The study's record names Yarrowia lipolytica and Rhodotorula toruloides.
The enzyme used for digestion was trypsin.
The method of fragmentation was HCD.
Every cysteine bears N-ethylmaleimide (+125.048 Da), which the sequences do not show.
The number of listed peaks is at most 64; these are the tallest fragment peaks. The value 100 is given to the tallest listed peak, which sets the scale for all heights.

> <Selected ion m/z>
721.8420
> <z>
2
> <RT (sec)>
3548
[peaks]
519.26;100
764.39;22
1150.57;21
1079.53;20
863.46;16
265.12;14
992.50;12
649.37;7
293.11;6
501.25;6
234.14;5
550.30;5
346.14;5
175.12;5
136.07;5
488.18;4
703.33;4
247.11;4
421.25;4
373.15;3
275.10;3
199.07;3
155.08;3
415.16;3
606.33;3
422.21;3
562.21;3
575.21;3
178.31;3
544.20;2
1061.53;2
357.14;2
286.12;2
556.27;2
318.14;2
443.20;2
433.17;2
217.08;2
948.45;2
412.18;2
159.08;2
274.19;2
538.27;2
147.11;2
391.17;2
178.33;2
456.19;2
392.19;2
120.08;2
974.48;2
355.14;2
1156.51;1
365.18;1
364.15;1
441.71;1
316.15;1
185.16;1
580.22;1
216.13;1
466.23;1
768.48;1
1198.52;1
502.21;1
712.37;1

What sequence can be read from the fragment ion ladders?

Converting the precursor at m/z 721.8420 (2+) to neutral mass gives 1441.669 Da.

y series from the C-terminal end, starting value H2O + H+ (19.018):
y1 175.12: +156.10 = R
y2 274.19: +99.07 = V
y3 421.25: +147.06 = F
y4 550.30: +129.05 = E
y5 649.37: +99.07 = V
y6 764.39: +115.02 = D
y7 863.46: +99.07 = V
y8 992.50: +129.04 = E
y9 1079.53: +87.03 = S
y10 1150.57: +71.04 = A
From the last y ion to the intact peptide (MH+): 292.11 = a gap, perhaps E + Y

From the N-terminus, the b series, with one proton (1.007) as its origin:
b2 293.11: +292.10 = a gap, perhaps E + Y
b3 364.15: +71.04 = A
b5 580.22: +216.07 = a gap, perhaps D + T, or E + S

Together the steps give <gap 292.10>ASEVDVEFVR, with each open stretch written as its mass.

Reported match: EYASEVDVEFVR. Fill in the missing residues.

292.10 Da is EY, whose residues add up to 292.106.
The peptide's calculated mass is 1441.673 Da.

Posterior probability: 0.99
Fragment annotation: {"y(6)": 764.39, "y(10)": 1150.57, "y(9)": 1079.53, "y(7)": 863.46, "a(2)": 265.12, "y(8)": 992.50, "y(5)": 649.37, "b(2)": 293.11, "y(4)": 550.30, "b(3)-H2O": 346.14, "y(1)": 175.12, "imm Y": 136.07, "y(3)": 421.25, "b(2)-H2O": 275.10, "int. SE-H2O": 199.07, "b(5)-H2O": 562.21, "y(9)-H2O": 1061.53, "b(4)-H2O": 433.17, "int. SE": 217.08, "int. AS": 159.08, "y(2)": 274.19, "imm F": 120.08, "b(3)": 364.15, "int. SEV": 316.15, "b(5)": 580.22}